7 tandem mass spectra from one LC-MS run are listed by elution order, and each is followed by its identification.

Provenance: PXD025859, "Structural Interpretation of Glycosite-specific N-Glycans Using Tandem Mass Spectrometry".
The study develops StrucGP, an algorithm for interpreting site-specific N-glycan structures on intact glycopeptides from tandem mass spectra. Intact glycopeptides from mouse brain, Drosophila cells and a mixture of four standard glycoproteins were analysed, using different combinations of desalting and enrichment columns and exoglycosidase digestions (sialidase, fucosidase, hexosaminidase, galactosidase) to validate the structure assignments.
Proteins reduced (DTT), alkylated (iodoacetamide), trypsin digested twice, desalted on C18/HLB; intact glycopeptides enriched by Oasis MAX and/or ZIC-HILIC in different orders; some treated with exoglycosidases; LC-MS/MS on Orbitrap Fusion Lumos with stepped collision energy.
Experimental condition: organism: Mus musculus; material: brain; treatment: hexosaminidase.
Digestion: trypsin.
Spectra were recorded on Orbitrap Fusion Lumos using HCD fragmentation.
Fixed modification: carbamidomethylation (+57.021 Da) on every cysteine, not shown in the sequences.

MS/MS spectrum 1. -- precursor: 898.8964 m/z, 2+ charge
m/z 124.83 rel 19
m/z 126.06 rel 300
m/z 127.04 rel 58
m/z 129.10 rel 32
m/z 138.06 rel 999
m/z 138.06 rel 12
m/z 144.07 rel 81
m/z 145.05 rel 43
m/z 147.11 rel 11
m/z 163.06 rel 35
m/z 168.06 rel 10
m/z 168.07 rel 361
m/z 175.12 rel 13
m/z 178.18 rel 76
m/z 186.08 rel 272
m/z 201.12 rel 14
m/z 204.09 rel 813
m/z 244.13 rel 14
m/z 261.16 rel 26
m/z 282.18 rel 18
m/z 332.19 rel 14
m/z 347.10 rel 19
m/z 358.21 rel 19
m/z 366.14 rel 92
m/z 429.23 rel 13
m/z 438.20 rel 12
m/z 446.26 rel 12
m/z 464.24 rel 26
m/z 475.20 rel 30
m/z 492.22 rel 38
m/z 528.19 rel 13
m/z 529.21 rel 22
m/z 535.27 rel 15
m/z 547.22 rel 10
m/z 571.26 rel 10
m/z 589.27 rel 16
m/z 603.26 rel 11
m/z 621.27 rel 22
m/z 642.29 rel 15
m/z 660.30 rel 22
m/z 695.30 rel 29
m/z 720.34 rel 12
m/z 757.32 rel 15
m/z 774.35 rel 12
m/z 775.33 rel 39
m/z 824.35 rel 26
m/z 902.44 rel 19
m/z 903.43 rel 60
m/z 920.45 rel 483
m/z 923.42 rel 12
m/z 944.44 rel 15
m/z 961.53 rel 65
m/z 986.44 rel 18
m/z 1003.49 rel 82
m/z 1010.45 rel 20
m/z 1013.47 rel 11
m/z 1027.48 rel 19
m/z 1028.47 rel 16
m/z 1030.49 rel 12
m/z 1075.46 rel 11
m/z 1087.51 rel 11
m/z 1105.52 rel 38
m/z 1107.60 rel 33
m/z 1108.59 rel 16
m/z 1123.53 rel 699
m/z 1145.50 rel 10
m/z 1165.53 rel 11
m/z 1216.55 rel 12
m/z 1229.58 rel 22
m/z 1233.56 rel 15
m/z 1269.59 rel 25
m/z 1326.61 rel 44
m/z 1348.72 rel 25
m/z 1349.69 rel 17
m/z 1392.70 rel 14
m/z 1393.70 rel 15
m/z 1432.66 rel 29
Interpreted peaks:
- 129.10: y1-H2O
- 138.06: oxonium HexNAc fragment
- 144.07: oxonium HexNAc fragment
- 147.11: y1
- 168.07: oxonium HexNAc-2H2O
- 186.08: oxonium HexNAc-H2O
- 201.12: b2
- 204.09: oxonium HexNAc
- 244.13: y2-NH3
- 261.16: y2
- 282.18: b3-H2O
- 332.19: y3
- 366.14: oxonium HexHexNAc
- 429.23: b4
- 475.20: y4-NH3
- 492.22: y4
- 528.19: oxonium Hex2HexNAc
- 571.26: b5-H2O
- 589.27: b5
- 603.26: y5-H2O
- 621.27: y5
- 642.29: b6-H2O
- 660.30: b6
- 720.34: y6
- 757.32: b7-NH3
- 774.35: b7
- 920.45: Y0
- 1123.53: Y1
- 1269.59: Y1+Fuc
- 1326.61: Y2
Assignment: LSVECAN[+876.3223]K
P(correct): 90%
Other candidates: none in contention

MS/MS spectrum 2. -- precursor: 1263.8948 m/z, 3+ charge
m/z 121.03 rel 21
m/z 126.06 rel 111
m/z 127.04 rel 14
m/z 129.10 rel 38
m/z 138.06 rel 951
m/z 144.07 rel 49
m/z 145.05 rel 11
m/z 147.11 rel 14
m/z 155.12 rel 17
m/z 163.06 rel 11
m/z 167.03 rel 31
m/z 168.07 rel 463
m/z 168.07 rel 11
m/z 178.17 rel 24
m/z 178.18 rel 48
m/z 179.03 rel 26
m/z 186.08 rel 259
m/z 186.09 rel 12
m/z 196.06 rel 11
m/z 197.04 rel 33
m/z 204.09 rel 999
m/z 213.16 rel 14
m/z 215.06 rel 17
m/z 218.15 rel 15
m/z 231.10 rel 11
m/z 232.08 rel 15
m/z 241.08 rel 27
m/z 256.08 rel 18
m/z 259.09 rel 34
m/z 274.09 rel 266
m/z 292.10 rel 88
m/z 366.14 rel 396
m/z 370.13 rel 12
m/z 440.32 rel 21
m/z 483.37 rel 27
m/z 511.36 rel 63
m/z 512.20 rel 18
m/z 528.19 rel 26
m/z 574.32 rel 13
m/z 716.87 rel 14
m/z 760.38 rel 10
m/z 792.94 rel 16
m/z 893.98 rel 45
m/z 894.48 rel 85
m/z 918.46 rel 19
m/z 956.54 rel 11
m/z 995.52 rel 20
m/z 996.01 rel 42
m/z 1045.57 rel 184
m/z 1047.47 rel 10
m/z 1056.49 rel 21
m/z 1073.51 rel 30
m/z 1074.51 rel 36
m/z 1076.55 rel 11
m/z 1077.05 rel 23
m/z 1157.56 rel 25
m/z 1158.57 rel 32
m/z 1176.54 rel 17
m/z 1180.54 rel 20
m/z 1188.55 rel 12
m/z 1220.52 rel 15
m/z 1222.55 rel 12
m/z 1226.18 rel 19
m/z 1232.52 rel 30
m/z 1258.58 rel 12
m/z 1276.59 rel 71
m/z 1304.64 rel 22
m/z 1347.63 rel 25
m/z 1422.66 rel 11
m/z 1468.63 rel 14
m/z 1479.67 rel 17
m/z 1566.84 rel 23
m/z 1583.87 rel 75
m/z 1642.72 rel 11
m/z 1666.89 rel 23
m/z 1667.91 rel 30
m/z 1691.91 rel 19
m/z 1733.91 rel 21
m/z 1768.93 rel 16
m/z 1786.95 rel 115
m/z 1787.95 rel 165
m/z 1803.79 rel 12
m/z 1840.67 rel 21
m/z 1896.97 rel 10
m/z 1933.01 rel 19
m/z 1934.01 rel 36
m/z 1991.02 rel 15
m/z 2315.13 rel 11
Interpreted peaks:
- 129.10: y1-H2O
- 138.06: oxonium HexNAc fragment
- 144.07: oxonium HexNAc fragment
- 147.11: y1
- 168.07: oxonium HexNAc-2H2O
- 186.08: oxonium HexNAc-H2O
- 186.09: internal AN
- 204.09: oxonium HexNAc
- 213.16: internal VL
- 231.10: internal EE-CO
- 241.08: internal EE-H2O
- 259.09: internal EE
- 274.09: oxonium NeuAc-H2O
- 292.10: oxonium NeuAc
- 366.14: oxonium HexHexNAc
- 440.32: b4
- 483.37: a5
- 511.36: b5
- 512.20: oxonium HexHexNAcFuc
- 528.19: oxonium Hex2HexNAc
- 893.98: Y1 2+
- 894.48: Y1 2+ 13C
- 995.52: Y2 2+
- 996.01: Y2 2+ 13C
- 1056.49: y10-NH3
- 1073.51: y10
- 1074.51: y10 13C
- 1076.55: Y3 2+
- 1077.05: Y3 2+ 13C
- 1157.56: Y4 2+
- 1583.87: Y0
- 1786.95: Y1
- 1787.95: Y1 13C
- 1933.01: Y1+Fuc
- 1934.01: Y1+Fuc 13C
Assignment: KVLVAPPSEEANTTK with an N-glycan of about 2206 Da, composition not settled
P(correct): 90%
Other candidates: none in contention

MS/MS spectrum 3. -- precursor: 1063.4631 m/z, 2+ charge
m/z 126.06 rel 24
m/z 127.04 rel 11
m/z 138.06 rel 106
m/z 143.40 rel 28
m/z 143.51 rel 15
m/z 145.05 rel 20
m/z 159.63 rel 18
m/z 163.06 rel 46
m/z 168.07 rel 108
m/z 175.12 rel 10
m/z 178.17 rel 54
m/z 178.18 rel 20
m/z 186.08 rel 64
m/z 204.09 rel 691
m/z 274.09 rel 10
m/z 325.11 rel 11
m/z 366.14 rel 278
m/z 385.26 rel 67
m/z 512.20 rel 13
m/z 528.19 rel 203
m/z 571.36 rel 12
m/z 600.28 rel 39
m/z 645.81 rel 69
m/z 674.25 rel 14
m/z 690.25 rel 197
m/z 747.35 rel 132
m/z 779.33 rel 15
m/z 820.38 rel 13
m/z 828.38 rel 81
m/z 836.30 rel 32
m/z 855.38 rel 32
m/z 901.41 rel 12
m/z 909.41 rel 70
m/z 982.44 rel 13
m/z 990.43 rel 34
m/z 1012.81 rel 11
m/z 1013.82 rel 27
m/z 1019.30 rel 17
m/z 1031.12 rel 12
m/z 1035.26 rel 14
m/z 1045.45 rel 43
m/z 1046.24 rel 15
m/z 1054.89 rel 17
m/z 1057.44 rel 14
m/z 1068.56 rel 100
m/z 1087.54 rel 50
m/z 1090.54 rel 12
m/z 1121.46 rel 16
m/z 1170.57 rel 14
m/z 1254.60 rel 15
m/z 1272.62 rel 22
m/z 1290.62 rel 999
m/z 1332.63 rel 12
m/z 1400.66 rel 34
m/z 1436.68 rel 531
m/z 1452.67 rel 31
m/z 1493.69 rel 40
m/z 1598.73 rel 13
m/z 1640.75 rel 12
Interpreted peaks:
- 138.06: oxonium HexNAc fragment
- 168.07: oxonium HexNAc-2H2O
- 175.12: y1
- 186.08: oxonium HexNAc-H2O
- 204.09: oxonium HexNAc
- 366.14: oxonium HexHexNAc
- 385.26: y3
- 512.20: oxonium HexHexNAcFuc
- 528.19: oxonium Hex2HexNAc
- 571.36: y5
- 645.81: Y1 2+
- 747.35: Y2 2+
- 820.38: Y2+Fuc 2+
- 828.38: Y3 2+
- 909.41: Y4 2+
- 990.43: Y5 2+
- 1087.54: Y0
- 1290.62: Y1
- 1436.68: Y1+Fuc
- 1493.69: Y2
Assignment: DN[+1038.3751]ATDSVPLR
P(correct): 90%
Other candidates: none in contention

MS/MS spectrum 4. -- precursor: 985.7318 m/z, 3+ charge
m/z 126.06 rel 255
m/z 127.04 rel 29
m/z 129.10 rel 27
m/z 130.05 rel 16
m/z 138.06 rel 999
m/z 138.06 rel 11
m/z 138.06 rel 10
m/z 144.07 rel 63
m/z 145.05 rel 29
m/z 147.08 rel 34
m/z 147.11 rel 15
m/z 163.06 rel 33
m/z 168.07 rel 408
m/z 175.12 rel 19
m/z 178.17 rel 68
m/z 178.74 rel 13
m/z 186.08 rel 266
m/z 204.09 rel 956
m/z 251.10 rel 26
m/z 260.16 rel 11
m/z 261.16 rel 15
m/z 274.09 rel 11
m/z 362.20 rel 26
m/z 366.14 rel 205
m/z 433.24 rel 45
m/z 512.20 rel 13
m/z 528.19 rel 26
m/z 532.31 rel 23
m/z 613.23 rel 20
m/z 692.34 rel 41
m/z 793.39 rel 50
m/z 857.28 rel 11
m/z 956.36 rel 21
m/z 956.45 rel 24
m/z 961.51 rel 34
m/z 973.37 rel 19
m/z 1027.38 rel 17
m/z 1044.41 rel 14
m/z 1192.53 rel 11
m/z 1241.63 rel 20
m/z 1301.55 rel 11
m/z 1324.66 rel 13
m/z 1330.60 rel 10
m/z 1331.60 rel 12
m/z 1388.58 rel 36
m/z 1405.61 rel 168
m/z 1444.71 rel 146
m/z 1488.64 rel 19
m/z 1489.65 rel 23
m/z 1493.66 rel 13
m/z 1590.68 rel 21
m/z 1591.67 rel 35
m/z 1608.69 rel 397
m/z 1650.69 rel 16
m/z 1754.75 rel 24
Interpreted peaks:
- 129.10: y1-H2O
- 138.06: oxonium HexNAc fragment
- 144.07: oxonium HexNAc fragment
- 147.11: y1
- 168.07: oxonium HexNAc-2H2O
- 186.08: oxonium HexNAc-H2O
- 204.09: oxonium HexNAc
- 251.10: a2
- 261.16: y2
- 362.20: y3
- 366.14: oxonium HexHexNAc
- 433.24: y4
- 512.20: oxonium HexHexNAcFuc
- 528.19: oxonium Hex2HexNAc
- 532.31: y5
- 613.23: b5
- 692.34: y6
- 793.39: y7
- 857.28: b7-NH3
- 956.45: y8
- 973.37: b8
- 1027.38: b9-NH3
- 1044.41: b9
- 1405.61: Y0
- 1608.69: Y1
- 1754.75: Y1+Fuc
Assignment: DYGNYTCVATNK carrying about 1550 Da of N-glycan of unsettled composition
P(correct): 90%
Other candidates: none in contention

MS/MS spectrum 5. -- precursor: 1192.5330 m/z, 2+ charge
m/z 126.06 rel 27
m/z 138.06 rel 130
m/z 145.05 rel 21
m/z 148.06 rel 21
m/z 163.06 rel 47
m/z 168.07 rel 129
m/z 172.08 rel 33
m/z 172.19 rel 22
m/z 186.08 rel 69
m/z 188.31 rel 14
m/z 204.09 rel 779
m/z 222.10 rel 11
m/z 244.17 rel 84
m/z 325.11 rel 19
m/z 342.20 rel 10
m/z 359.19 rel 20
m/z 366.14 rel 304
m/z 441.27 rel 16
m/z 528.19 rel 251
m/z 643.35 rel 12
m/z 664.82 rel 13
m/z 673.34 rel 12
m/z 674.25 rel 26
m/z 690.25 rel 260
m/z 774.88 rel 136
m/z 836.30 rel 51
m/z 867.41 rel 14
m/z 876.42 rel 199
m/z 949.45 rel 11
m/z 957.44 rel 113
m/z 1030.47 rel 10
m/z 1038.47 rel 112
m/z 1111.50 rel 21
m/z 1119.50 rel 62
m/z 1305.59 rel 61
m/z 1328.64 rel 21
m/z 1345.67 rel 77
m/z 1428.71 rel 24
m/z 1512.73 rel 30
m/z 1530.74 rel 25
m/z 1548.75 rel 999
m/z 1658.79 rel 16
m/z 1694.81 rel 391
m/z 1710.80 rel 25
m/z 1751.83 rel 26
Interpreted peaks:
- 138.06: oxonium HexNAc fragment
- 168.07: oxonium HexNAc-2H2O
- 186.08: oxonium HexNAc-H2O
- 204.09: oxonium HexNAc
- 244.17: y2
- 342.20: b3
- 359.19: y3
- 366.14: oxonium HexHexNAc
- 441.27: b4
- 528.19: oxonium Hex2HexNAc
- 643.35: b6
- 673.34: Y0 2+
- 774.88: Y1 2+
- 876.42: Y2 2+
- 949.45: Y2+Fuc 2+
- 957.44: Y3 2+
- 1038.47: Y4 2+
- 1119.50: Y5 2+
- 1345.67: Y0
- 1548.75: Y1
- 1694.81: Y1+Fuc
- 1751.83: Y2
Assignment: VELVAMNETDPK plus an N-glycan near 1038 Da; its composition is open
P(correct): 90%
Other candidates: none in contention

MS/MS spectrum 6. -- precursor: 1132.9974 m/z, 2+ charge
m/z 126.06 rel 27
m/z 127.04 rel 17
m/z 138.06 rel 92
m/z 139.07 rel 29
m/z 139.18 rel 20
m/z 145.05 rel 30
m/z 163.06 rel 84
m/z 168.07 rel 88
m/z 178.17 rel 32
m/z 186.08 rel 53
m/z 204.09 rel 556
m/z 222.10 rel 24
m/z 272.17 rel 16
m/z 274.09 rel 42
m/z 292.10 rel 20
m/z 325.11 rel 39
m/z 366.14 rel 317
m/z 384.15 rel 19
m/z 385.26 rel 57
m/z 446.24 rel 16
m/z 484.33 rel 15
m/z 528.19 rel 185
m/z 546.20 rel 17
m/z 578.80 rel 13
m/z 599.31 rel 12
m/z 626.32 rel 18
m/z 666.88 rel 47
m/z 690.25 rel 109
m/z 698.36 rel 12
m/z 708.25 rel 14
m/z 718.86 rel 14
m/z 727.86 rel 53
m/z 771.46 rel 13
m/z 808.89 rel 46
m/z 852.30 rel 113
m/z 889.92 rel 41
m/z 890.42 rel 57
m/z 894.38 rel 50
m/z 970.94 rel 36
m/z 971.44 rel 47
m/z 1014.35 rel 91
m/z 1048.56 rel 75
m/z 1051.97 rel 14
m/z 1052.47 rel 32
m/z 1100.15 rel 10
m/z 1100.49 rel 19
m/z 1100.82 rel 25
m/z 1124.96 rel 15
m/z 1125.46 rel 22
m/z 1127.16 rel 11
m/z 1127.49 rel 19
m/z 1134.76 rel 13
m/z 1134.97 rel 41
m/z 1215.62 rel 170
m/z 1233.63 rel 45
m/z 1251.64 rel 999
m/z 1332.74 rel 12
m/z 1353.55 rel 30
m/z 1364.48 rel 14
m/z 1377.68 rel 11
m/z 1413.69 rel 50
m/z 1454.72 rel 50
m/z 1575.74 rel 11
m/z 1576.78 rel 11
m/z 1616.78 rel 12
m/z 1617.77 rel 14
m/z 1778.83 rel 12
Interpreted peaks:
- 138.06: oxonium HexNAc fragment
- 168.07: oxonium HexNAc-2H2O
- 186.08: oxonium HexNAc-H2O
- 204.09: oxonium HexNAc
- 366.14: oxonium HexHexNAc
- 385.26: y3
- 484.33: y4
- 528.19: oxonium Hex2HexNAc
- 626.32: Y1 2+
- 727.86: Y2 2+
- 771.46: y6
- 808.89: Y3 2+
- 889.92: Y4 2+
- 890.42: Y4 2+ 13C
- 970.94: Y5 2+
- 971.44: Y5 2+ 13C
- 1048.56: Y0
- 1251.64: Y1
- 1454.72: Y2
- 1616.78: Y3
- 1778.83: Y4
Assignment: NYTWVPIR with an N-glycan of about 1216 Da, composition not settled
P(correct): 90%
Other candidates: none in contention

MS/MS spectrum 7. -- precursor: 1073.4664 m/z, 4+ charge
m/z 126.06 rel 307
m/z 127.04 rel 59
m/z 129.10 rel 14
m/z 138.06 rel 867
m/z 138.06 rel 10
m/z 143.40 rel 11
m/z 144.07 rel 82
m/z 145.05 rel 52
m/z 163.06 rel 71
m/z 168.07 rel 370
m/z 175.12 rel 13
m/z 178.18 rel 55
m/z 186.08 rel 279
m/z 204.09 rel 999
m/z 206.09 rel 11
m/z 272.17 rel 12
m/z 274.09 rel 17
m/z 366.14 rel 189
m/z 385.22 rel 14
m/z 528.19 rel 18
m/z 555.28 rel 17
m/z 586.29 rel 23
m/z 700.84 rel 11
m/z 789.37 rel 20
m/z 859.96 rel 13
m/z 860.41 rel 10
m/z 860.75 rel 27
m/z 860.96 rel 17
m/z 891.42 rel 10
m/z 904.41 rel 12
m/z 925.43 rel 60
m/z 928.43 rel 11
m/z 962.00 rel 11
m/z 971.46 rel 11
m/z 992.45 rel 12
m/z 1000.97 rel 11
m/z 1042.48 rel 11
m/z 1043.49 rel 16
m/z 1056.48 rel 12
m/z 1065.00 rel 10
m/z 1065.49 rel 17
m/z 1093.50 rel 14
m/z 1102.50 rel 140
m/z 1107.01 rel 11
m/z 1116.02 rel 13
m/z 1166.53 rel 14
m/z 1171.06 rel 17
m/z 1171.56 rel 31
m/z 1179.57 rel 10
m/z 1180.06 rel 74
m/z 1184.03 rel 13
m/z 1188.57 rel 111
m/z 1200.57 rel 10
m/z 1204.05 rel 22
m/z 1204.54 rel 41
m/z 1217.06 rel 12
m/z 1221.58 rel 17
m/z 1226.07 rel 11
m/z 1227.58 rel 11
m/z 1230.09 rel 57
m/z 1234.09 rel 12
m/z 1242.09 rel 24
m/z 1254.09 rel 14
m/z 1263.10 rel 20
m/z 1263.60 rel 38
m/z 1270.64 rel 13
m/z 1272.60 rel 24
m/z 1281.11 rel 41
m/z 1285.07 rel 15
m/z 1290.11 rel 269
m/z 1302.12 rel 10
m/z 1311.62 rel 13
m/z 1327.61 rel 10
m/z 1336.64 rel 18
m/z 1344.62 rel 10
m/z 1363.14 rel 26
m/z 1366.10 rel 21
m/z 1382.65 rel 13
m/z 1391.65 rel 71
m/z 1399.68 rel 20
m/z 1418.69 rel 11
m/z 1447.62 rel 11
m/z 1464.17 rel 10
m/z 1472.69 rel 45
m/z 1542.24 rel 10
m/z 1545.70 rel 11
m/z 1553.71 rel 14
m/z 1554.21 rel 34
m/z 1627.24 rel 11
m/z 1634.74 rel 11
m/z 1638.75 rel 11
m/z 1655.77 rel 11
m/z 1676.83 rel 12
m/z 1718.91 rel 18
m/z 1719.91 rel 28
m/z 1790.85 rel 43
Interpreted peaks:
- 129.10: y1-H2O
- 138.06: oxonium HexNAc fragment
- 144.07: oxonium HexNAc fragment
- 168.07: oxonium HexNAc-2H2O
- 186.08: oxonium HexNAc-H2O
- 204.09: oxonium HexNAc
- 366.14: oxonium HexHexNAc
- 385.22: y3
- 528.19: oxonium Hex2HexNAc
- 555.28: b4
- 586.29: y5
- 860.41: Y1 3+
- 860.75: Y1 3+ 13C
- 925.43: b8
- 1056.48: b18-NH3 2+
- 1065.00: b18 2+
- 1065.49: b18 2+ 13C
- 1107.01: b19-NH3 2+
- 1171.56: b10
- 1270.64: b11
- 1290.11: Y1 2+
- 1363.14: Y1+Fuc 2+
- 1382.65: b12-NH3
- 1391.65: Y2 2+
- 1399.68: b12
- 1472.69: Y3 2+
- 1545.70: b13-NH3
- 1553.71: Y4 2+
- 1554.21: Y4 2+ 13C
- 1634.74: Y5 2+
- 1790.85: b15
Assignment: HNFRPGTDFVVEYIDSNHTK carrying about 1915 Da of N-glycan of unsettled composition
P(correct): 90%
Other candidates: none in contention